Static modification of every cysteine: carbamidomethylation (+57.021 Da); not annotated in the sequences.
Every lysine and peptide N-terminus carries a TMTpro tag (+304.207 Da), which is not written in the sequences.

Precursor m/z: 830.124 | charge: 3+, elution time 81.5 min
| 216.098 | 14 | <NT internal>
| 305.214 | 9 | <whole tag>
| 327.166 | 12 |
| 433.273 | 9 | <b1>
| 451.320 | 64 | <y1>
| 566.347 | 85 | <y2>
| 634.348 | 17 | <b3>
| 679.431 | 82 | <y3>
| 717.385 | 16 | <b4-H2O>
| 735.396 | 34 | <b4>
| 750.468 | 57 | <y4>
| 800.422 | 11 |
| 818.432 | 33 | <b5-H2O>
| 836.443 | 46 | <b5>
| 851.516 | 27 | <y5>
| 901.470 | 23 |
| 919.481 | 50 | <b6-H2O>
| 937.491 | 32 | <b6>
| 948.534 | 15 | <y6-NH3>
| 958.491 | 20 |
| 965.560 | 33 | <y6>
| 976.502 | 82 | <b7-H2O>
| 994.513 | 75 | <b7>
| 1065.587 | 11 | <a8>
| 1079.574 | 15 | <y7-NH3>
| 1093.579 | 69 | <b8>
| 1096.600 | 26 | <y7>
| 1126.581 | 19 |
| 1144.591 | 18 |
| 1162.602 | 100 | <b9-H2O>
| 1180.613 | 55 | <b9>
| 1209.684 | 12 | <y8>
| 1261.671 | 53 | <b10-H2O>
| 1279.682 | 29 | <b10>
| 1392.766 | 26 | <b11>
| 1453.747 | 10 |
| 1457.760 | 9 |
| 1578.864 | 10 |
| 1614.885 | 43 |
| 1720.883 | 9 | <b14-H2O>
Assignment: QNSTTTGVSVIMNTALDK
Chance of being right: 99%
Backbone bonds with an ion: 16 of 17

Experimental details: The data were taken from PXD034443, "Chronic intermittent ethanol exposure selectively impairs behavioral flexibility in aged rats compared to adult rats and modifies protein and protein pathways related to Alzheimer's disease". organism=Rattus norvegicus. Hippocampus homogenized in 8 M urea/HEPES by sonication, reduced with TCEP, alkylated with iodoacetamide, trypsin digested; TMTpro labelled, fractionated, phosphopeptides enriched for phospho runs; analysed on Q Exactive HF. Sample conditions: material: hippocampus; time: aged (70 weeks old at start); tmt mix: ethanol gavage and water gavage rats; fraction: 7. Proteolysis was carried out with trypsin. Acquisition was done on Q Exactive HF.